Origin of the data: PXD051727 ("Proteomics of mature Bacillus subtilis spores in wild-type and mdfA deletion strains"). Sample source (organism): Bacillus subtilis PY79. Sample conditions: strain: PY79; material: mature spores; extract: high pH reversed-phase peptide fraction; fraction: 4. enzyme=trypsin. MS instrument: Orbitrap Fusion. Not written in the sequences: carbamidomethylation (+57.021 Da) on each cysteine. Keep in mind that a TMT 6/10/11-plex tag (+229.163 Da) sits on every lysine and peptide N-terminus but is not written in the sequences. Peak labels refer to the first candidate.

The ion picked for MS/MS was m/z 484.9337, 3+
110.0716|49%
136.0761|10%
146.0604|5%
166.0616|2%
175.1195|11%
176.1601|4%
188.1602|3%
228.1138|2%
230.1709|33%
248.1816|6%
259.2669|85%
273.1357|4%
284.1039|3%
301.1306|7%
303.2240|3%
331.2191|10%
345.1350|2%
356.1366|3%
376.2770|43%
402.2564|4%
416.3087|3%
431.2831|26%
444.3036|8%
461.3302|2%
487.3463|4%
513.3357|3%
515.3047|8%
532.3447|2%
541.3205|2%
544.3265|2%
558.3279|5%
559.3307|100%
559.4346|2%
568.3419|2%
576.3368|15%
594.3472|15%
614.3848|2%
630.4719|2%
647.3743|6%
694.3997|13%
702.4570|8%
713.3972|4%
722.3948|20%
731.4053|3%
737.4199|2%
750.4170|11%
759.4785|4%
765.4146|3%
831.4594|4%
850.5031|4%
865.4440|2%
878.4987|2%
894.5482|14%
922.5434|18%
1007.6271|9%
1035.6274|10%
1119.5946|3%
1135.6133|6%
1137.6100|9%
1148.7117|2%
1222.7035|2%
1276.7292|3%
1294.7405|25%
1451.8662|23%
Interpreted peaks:
m/z 376.28: y1
m/z 594.35: y2
m/z 731.41: y3
m/z 331.22: b1
m/z 444.30: b2
m/z 559.33: b3
m/z 722.39: b4
m/z 576.34: y2-18
m/z 713.40: y3-18
m/z 541.32: b3-18
m/z 303.22: a1
m/z 416.31: a2
m/z 694.40: a4
m/z 110.07: Imm-H
m/z 136.08: Imm-Y
m/z 230.17: tag ion
Top hit: TIDYHW(+31.99)K 0.90
Elemental formula: C62[13C]8H103N13[15N]2O18 | Monoisotopic mass: 1451.7815 Da | Explained intensity: 47% | Bonds covered: 6 of 6 | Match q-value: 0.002 | Source protein: Spore coat protein B (cotB, P07789) | Taxon: Bacillus subtilis | Order not fixed by the main ion series: none